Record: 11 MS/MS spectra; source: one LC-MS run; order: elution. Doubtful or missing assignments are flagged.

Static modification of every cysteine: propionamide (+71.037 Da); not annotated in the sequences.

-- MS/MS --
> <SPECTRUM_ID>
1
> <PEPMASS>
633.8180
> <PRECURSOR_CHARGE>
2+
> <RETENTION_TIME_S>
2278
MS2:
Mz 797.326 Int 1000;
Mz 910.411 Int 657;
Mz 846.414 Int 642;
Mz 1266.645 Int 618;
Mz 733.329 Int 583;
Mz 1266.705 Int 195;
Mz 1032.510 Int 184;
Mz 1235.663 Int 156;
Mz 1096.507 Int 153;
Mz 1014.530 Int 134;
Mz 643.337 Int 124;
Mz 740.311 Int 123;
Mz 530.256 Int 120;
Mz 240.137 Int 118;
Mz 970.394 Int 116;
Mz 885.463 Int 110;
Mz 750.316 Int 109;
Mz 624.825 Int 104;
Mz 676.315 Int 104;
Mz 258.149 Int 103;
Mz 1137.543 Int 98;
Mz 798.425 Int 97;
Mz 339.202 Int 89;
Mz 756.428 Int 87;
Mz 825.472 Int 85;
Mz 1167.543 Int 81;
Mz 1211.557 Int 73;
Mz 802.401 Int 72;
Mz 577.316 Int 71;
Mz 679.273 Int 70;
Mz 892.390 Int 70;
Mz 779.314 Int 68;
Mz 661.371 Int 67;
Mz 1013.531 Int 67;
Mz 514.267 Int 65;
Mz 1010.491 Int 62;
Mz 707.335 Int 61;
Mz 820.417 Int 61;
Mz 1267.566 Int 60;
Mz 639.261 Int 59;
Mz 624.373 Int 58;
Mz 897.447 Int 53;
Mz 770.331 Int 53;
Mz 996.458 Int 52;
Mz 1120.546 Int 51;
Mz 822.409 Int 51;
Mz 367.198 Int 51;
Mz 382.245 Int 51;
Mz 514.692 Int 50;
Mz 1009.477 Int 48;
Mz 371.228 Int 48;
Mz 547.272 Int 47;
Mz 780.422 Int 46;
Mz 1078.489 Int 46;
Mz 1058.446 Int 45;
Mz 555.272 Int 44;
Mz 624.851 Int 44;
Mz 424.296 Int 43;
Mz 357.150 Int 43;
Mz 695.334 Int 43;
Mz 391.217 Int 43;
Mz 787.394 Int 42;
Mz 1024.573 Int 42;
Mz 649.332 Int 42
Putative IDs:
1) VASVLGTMEM[Oxidation]GR | uncertain
2) VASVLGTM[Oxidation]EMGR | uncertain
The doubt is over which residue is modified.
Fragment matches under the best match:
mz,ion
240.137,b3-18
258.149,b3
339.202,b4-18
371.228,internal ASVL
639.261,y5
733.329,y7-64
740.311,y6
779.314,y7-18
797.326,y7
846.414,y8-64
892.390,y8-18
910.411,y8
1009.477,y9
1032.510,y10-64
1078.489,y10-18
1096.507,y10
1167.543,y11

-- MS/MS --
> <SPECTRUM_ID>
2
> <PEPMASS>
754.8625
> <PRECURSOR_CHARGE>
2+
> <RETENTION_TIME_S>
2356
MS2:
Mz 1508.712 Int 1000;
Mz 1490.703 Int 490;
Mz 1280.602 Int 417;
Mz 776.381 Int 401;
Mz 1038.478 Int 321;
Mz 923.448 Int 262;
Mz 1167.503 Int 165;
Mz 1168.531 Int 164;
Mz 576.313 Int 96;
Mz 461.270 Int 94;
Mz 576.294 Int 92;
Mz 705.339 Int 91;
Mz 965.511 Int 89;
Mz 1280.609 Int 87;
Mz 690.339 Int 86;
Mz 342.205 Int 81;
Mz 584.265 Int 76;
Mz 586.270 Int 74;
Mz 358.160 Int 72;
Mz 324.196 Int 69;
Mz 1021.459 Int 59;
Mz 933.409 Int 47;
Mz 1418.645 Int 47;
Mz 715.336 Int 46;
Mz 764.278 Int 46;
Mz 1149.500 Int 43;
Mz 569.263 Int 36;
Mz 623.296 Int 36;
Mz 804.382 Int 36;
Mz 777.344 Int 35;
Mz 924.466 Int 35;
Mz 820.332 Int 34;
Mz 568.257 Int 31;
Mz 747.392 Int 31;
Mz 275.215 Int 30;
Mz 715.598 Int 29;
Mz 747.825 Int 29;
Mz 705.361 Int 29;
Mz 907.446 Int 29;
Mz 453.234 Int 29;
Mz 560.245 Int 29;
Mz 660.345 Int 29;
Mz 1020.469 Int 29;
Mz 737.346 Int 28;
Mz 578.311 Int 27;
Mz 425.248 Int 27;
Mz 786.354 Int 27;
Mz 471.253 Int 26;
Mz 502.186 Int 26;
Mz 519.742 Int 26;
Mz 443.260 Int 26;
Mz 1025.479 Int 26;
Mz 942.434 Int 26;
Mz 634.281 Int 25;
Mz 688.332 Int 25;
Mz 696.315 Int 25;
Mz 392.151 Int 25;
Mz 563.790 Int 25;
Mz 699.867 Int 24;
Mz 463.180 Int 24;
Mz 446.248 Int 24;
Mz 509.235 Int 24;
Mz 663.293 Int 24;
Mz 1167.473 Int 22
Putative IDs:
1) EVLEDFAEDGEKK | secure
Monoisotopic mass: 1507.7042 Da
Fragment matches:
mz,ion
324.196,b3-18
342.205,b3
358.160,internal LED
443.260,y4-18
453.234,b4-18
461.270,y4
463.180,internal EDFA
471.253,b4
519.742,y9^2
568.257,b5-18
576.294,y5
584.265,y10^2
586.270,b5
690.339,y12^2
705.339,y6
715.336,b6-18
776.381,y7
786.354,b7-18
804.382,b7
923.448,y8
933.409,b8
1020.469,y9-18
1021.459,y9-17
1038.478,y9
1149.500,y10-18
1167.503,y10
1280.602,y11
1508.712,p

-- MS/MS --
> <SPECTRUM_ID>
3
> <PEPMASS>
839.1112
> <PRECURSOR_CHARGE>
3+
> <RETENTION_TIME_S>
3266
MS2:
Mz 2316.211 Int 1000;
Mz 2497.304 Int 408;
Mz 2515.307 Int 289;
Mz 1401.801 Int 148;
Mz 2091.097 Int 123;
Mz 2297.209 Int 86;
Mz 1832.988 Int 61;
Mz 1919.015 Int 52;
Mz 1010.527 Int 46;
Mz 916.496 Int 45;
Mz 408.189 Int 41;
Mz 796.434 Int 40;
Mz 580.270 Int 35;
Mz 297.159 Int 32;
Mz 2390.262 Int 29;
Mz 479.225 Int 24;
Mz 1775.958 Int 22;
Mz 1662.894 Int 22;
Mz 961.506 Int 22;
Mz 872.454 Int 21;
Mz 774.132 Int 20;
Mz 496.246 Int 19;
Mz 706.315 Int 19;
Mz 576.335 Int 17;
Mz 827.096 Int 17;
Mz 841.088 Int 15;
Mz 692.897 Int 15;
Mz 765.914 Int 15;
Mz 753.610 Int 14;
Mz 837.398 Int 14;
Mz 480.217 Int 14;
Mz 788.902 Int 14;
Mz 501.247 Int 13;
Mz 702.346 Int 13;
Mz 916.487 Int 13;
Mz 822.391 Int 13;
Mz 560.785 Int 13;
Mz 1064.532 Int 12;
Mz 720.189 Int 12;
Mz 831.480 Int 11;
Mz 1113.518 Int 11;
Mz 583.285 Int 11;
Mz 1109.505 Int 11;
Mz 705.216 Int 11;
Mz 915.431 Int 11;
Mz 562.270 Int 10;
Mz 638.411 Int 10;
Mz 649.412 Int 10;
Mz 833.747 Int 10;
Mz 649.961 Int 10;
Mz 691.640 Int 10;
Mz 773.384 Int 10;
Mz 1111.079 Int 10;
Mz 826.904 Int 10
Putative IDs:
1) QAPQATSGLMEPPGPSTPIVQRPR | probable
Monoisotopic mass: 2514.3013 Da
Fragment matches:
mz,ion
297.159,b3
408.189,b4-17
479.225,b5-17
496.246,b5
580.270,b6-17
692.897,y13-17^2
765.914,y14^2
837.398,b9-17
916.496,y17^2
1010.527,y19^2
1401.801,y13
1919.015,y18
2091.097,y20
2316.211,y22
2515.307,p

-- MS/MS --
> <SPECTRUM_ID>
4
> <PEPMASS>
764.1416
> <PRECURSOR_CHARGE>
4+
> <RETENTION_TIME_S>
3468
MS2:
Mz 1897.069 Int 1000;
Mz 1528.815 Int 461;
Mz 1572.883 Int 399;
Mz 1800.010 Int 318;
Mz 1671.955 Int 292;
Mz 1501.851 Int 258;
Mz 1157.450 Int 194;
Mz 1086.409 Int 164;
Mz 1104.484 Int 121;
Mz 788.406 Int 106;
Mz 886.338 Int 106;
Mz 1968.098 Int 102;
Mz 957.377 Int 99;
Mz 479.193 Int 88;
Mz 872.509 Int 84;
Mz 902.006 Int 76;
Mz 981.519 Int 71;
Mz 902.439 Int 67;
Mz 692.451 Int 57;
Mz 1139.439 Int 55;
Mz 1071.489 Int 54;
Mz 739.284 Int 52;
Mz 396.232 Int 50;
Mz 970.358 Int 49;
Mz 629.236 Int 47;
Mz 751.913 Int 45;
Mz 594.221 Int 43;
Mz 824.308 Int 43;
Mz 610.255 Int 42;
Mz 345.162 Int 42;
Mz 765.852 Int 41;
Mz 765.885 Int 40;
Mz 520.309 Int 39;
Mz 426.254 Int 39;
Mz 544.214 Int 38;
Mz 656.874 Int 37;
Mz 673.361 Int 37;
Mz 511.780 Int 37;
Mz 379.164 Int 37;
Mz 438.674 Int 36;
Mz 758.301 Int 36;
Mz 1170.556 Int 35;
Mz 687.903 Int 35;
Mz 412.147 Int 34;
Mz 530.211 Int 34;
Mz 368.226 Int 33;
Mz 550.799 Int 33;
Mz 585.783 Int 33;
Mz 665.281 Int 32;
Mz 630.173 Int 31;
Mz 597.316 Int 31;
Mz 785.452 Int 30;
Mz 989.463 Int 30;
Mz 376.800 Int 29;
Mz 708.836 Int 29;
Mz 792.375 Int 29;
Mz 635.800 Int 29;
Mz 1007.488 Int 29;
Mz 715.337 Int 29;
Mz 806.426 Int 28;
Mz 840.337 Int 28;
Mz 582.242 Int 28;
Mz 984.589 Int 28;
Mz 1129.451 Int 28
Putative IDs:
1) EM[Oxidation]AHGSQEAEAPGAVAGAAEVPREPPILPR | probable
Monoisotopic mass: 3052.5036 Da
Fragment matches:
mz,ion
368.226,y3-17
479.193,b9^2
629.236,b6
692.451,y6
739.284,b7-18
886.338,b8
957.377,b9
1086.409,b10
1139.439,b11-18
1157.450,b11
1501.851,y14
1572.883,y15
1671.955,y16
1800.010,y18
1897.069,y19
1968.098,y20

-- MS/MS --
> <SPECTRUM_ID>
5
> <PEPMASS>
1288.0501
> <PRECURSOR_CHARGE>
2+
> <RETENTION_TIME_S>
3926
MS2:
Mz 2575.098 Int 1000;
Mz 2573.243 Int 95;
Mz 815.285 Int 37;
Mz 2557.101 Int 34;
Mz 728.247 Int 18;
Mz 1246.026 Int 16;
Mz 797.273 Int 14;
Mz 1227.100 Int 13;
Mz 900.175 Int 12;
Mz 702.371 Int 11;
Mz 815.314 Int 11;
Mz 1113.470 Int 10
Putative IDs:
1) SSCSEYSPSIESDPEGFEISPEK | uncertain
Fragment matches:
mz,ion
702.371,y6
728.247,b6
797.273,b7-18
815.285,b7
2575.098,p

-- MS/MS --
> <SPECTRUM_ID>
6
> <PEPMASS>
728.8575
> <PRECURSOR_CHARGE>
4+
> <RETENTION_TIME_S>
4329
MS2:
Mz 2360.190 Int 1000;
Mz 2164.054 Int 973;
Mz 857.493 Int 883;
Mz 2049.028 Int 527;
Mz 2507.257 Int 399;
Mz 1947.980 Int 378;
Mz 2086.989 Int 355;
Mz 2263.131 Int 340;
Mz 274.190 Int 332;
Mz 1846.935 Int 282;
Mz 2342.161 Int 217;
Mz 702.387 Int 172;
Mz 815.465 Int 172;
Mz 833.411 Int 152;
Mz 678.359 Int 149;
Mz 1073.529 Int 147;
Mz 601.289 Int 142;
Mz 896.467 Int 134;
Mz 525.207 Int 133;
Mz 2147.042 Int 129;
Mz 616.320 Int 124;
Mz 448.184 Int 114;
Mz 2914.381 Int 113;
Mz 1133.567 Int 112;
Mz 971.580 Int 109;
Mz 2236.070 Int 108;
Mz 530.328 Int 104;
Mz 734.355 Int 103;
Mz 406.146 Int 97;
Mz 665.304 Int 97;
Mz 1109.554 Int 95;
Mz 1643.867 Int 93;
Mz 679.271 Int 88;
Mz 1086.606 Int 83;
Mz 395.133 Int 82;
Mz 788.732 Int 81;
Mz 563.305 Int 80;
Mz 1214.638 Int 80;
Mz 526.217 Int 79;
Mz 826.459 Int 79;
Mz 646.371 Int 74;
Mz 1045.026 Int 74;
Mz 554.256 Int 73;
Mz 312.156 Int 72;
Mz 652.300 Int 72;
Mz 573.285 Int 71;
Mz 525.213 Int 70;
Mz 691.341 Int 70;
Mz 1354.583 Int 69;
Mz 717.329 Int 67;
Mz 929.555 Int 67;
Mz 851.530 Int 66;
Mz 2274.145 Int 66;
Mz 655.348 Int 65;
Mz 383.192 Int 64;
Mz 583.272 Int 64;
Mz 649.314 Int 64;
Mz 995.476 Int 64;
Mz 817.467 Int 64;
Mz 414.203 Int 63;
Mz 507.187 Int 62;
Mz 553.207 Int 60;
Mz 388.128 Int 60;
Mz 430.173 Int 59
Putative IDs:
1) GSSCFPVDTTGFCLHSAIYAARPDVR | probable
Monoisotopic mass: 2911.3745 Da
Fragment matches:
mz,ion
274.190,y2
312.156,internal PVD
388.128,b4-18
406.146,b4
525.213,a5
553.207,b5
616.320,y16^3
678.359,y12^2
1073.529,y19-18^2
1846.935,y16
1947.980,y17
2049.028,y18
2147.042,y19-17
2164.054,y19
2263.131,y20
2342.161,y21-18
2360.190,y21
2507.257,y22

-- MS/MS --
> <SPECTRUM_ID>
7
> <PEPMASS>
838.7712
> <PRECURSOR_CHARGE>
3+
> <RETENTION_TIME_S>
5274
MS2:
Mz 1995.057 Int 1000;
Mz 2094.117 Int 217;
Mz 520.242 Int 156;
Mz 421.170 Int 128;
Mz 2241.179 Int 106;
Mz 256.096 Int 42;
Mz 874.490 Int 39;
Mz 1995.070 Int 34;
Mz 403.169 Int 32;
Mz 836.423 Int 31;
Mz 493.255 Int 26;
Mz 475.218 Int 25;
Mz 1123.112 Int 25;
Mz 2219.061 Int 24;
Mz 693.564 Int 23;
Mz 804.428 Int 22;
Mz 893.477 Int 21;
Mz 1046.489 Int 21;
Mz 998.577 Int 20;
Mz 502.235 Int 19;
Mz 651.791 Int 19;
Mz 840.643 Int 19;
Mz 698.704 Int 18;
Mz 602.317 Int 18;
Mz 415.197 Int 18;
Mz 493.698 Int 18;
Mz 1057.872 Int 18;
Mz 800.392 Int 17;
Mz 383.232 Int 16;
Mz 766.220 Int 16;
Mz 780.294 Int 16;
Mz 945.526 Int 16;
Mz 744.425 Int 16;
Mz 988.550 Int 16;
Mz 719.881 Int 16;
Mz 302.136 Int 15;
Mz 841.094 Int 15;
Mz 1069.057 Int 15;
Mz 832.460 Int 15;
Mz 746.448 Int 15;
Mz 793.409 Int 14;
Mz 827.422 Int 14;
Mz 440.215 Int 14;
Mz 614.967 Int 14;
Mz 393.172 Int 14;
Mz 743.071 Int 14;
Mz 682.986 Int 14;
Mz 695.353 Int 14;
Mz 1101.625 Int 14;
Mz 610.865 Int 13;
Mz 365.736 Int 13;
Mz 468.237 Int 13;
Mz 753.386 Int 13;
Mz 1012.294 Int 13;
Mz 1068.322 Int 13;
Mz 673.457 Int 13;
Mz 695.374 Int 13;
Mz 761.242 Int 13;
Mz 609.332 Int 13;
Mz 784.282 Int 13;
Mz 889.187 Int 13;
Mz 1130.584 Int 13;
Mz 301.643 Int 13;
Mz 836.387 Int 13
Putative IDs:
1) DSAFVPLLSCHTANIESPTSILK | probable
Monoisotopic mass: 2513.2836 Da
Fragment matches:
mz,ion
256.096,b3-18
403.169,b4-18
421.170,b4
502.235,b5-18
520.242,b5
827.422,y15-18^2
836.423,y15^2
874.490,y8
1101.625,y10
1995.057,y18
2094.117,y19
2241.179,y20

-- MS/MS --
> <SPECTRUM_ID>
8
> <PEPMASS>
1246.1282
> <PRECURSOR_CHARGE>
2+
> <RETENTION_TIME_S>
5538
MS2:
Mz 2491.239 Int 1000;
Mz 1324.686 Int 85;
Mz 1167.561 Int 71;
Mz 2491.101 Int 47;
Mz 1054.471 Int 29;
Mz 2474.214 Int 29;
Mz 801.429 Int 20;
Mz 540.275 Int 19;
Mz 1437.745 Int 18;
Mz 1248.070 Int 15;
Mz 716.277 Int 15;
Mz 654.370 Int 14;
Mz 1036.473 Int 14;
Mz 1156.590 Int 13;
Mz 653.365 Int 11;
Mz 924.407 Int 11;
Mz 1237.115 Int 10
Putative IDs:
1) EEGAGGSAGGPALLPAEGAVFLTTYR | uncertain
Fragment matches:
mz,ion
540.275,y4
653.365,y5
716.277,b9
1036.473,b13-18
1054.471,b13
1156.590,y10
1167.561,b14
1237.115,p-18^2
1324.686,y12
1437.745,y13
2491.239,p

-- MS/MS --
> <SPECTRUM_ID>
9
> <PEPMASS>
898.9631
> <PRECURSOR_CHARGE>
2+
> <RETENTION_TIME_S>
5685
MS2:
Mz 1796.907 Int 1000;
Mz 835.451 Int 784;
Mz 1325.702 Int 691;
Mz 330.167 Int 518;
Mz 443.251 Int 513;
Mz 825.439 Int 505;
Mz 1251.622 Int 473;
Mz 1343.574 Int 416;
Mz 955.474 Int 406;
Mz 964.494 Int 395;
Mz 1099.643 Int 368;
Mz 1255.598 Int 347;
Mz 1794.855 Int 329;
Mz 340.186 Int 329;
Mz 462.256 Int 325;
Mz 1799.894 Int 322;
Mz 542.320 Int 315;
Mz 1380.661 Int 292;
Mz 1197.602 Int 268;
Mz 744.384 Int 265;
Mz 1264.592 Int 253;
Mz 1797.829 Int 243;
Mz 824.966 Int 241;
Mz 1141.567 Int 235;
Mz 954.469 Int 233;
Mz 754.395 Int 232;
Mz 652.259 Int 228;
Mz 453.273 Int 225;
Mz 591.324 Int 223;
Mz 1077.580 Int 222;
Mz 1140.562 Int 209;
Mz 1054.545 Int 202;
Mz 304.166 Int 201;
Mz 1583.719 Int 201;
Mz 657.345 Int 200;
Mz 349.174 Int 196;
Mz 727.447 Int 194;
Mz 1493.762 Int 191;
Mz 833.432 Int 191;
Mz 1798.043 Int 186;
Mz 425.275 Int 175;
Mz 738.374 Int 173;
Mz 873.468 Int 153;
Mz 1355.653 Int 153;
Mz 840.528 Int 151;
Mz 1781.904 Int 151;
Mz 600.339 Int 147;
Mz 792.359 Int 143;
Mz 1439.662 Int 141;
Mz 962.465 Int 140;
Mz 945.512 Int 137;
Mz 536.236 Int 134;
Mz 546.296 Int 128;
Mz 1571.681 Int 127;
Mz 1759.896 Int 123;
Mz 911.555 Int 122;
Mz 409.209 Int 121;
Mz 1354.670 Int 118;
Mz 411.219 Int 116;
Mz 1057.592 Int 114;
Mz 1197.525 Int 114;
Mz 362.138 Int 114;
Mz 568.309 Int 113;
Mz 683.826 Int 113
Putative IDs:
1) GVFLECLEPYILSDK | secure
Monoisotopic mass: 1795.9066 Da
Fragment matches:
mz,ion
304.166,b3
340.186,internal LEP
349.174,y3
462.256,y4
546.296,b5
738.374,y12-18^2
833.432,b7
835.451,y7
962.465,b8
964.494,y8
1077.580,y9
1251.622,y10
1380.661,y11
1493.762,y12
1796.907,p

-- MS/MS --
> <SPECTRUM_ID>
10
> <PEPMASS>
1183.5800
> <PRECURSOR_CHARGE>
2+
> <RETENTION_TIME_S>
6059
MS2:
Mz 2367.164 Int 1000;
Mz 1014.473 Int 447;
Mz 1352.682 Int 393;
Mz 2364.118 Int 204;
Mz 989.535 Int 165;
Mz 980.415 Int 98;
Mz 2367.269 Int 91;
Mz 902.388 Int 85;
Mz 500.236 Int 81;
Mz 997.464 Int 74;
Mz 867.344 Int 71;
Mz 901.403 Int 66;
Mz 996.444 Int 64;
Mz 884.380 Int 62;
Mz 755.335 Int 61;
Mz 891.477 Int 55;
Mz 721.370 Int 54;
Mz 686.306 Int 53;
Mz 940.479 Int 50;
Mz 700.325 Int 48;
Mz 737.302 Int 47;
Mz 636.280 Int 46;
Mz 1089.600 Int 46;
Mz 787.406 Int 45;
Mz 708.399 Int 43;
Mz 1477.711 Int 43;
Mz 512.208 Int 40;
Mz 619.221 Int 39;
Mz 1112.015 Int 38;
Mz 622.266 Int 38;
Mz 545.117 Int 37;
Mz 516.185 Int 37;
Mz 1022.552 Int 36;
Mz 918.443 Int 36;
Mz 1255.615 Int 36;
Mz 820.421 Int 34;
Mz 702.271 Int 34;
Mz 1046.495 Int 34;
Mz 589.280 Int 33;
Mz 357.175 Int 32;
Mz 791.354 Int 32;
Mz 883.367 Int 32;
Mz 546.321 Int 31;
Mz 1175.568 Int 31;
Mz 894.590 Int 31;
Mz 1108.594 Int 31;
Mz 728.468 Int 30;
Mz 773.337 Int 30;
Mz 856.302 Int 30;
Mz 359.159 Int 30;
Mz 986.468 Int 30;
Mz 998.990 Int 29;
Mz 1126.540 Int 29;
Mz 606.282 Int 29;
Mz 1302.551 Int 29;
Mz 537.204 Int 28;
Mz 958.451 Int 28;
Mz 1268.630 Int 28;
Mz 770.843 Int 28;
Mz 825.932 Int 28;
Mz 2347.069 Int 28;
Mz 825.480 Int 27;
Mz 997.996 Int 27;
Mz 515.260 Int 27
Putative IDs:
1) EEIQDASQLPPAFDLFEAFAK | probable
Monoisotopic mass: 2365.1478 Da
Fragment matches:
mz,ion
357.175,internal IQD
500.236,b4
686.306,b6
755.335,b7-18
773.337,b7
883.367,b8-18
884.380,b8-17
901.403,b8
940.479,y8
996.444,b9-18
997.464,b9-17
997.996,y18^2
1014.473,b9
1255.615,y11
1352.682,y12

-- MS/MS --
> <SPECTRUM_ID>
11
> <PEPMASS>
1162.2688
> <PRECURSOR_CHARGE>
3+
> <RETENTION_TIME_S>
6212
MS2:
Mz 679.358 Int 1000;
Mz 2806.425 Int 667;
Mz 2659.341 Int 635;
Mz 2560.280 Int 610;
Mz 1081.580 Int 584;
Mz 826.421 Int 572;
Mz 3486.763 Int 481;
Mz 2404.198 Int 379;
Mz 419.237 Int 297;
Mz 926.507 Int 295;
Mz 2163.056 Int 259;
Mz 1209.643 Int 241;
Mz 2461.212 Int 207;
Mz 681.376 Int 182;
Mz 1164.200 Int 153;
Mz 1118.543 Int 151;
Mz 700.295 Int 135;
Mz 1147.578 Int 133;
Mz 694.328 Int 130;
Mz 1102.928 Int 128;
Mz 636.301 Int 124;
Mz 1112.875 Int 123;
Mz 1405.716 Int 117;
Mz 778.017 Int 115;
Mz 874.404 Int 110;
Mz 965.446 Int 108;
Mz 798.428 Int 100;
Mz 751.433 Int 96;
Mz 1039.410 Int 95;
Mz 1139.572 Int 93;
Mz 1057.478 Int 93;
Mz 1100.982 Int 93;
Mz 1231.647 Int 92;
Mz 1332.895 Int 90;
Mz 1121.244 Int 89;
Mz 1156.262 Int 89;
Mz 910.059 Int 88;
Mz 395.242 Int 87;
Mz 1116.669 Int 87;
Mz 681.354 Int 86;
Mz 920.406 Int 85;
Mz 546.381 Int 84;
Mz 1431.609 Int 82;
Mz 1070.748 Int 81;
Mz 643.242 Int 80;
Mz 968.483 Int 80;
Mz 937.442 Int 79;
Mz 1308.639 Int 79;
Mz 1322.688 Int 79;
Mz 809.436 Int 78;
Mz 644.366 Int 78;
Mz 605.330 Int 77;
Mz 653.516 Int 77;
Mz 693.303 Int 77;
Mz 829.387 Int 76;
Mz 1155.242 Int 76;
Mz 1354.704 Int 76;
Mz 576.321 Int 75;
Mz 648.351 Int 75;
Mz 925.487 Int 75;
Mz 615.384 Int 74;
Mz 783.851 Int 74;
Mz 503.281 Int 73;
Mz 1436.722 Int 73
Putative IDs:
1) YKCEVIEGLEDDTVVVALDLQGVVFPYFPR | probable
Monoisotopic mass: 3483.7636 Da
Fragment matches:
mz,ion
419.237,y3
605.330,y10^2
679.358,y5
694.328,b5
783.851,b13^2
826.421,y6
874.404,b15-17^2
925.487,y7
1081.580,y9
1156.262,p-18^3
1209.643,y10
2163.056,b19
2404.198,b21
2461.212,b22
2560.280,b23
2659.341,b24
2806.425,b25

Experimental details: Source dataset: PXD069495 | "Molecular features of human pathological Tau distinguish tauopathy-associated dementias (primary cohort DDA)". Species: Homo sapiens. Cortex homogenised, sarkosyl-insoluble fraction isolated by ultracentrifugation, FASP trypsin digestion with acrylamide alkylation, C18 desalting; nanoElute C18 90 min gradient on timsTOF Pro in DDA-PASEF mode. Sample conditions: material: cerebral cortex; clinical group: chronic traumatic encephalopathy; extract: sarkosyl-insoluble fraction. enzyme=trypsin. Tandem mass spectra were obtained on timsTOF Pro.